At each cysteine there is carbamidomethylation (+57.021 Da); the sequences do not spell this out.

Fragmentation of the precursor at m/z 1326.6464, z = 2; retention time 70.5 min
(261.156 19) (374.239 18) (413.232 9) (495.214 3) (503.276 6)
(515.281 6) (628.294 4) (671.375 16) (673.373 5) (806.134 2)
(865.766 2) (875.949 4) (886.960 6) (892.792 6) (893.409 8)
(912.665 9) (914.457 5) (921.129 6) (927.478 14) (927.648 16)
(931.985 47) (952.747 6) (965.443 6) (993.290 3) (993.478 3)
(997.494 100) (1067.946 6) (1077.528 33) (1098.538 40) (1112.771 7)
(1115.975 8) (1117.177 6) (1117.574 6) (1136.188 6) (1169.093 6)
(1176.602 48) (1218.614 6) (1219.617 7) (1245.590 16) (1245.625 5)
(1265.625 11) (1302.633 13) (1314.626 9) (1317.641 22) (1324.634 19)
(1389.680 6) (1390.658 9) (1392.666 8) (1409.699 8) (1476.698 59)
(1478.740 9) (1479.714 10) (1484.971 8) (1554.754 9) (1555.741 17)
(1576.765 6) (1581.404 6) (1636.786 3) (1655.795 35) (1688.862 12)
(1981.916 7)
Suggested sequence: AIDLMYDAALVSSGFTPDNPAELGGK [99%]
PTMs: none
Formula: C117H182N28O40S
Theoretical neutral mass: 2651.2789 Da
Mass error: -0.2 ppm
Explained intensity: 57%
Cleavages seen: 14 of 25
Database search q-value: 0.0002
Observed mass: 2651.278 Da
Interpreted peaks:
m/z 261.156: y3+
m/z 374.239: y4+
m/z 413.232: b4+
m/z 503.276: y5+
m/z 671.375: y7+
m/z 893.409: b8+
m/z 997.494: y10+
m/z 1077.528: b10+
m/z 1098.538: y11+
m/z 1176.602: b11+
m/z 1245.625: y12+
m/z 1302.633: y13+
m/z 1317.641: p-H2O++
m/z 1389.680: y14+
m/z 1476.698: y15+
m/z 1554.754: b15+
m/z 1655.795: b16+
m/z 1688.862: y17+
m/z 1981.916: b19+

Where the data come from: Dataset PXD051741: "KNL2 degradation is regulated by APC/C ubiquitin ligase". Species sampled: Arabidopsis thaliana. Experimental condition: extract: IgG bead affinity purification, in-gel tryptic digest. Digestion was done with trypsin. Measured on maXis.